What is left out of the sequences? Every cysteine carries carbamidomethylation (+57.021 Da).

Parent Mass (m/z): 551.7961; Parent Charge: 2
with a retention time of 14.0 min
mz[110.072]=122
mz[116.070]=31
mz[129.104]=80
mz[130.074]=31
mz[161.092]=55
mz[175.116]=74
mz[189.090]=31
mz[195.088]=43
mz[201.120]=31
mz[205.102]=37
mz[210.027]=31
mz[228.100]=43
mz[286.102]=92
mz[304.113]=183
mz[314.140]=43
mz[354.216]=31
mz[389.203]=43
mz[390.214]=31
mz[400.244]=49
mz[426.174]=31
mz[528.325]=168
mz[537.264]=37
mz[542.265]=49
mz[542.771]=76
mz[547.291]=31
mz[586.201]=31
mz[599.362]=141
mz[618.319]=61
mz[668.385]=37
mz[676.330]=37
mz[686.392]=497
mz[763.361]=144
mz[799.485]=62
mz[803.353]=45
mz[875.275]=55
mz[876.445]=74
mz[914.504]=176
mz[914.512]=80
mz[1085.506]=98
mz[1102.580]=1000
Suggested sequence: STDISAPQKR (0.99)
Theoretical neutral mass: 1101.5778 Da
Error: -0.2 ppm
Cleavages seen: 6 of 9
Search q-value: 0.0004
Source protein: Small ribosomal subunit protein uS12 (rpsL, Q6HPR3)
Position in protein: 35-44
Precursor neutral mass: 1101.578 Da
Residues the ladder does not order: S1-T2, P7-K9
Interpreted peaks:
a(2)	161.092
y(1)	175.116
b(2)	189.090
b(3)-H2O	286.102
b(3)	304.113
int PQK	354.216
y(7)²⁺	400.244
y(4)	528.325
y(5)	599.362
y(6)-H2O	668.385
y(6)	686.392
y(7)	799.485
y(8)	914.504
parent	1102.580

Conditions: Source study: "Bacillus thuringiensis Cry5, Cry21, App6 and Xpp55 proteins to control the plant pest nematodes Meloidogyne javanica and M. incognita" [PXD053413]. Material from Bacillus thuringiensis was analysed. The digesting enzyme was trypsin. Recorded on TripleTOF 6600.